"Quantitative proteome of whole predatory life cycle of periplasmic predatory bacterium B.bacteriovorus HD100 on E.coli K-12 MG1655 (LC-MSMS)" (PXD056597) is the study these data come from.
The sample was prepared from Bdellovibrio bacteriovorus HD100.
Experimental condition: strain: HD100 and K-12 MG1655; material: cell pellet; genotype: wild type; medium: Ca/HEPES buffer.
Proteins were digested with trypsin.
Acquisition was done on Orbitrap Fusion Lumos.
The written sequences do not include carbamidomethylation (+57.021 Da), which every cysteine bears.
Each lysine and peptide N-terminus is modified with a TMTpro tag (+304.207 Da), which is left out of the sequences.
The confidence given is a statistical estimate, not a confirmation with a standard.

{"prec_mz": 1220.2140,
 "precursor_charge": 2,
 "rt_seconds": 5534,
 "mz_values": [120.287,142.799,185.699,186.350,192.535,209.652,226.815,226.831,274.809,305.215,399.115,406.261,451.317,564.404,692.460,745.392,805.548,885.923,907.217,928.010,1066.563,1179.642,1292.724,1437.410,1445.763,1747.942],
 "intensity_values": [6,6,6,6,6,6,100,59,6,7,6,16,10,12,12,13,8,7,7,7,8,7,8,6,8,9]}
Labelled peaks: y1 +K = 451.32; y2 +L = 564.40; y3 +Q = 692.46; y4 +I = 805.55; b1 +T = 406.26; b7 = 1066.56; b8 +L = 1179.64; b9 +L = 1292.72; b13 = 1747.94; cleaved tag = 305.22
Best match: TITTTDELLNEVIQLK (confidence 99%)
Molecular formula: C96[13C]14H189N21[15N]4O35; Mass error: +0.2 ppm; Protein match: Flagellar hook protein FlgE (flgE, Q6MHY9); Protein's organism: Bdellovibrio bacteriovorus; Order taken from the database: I2-E7, N10-V12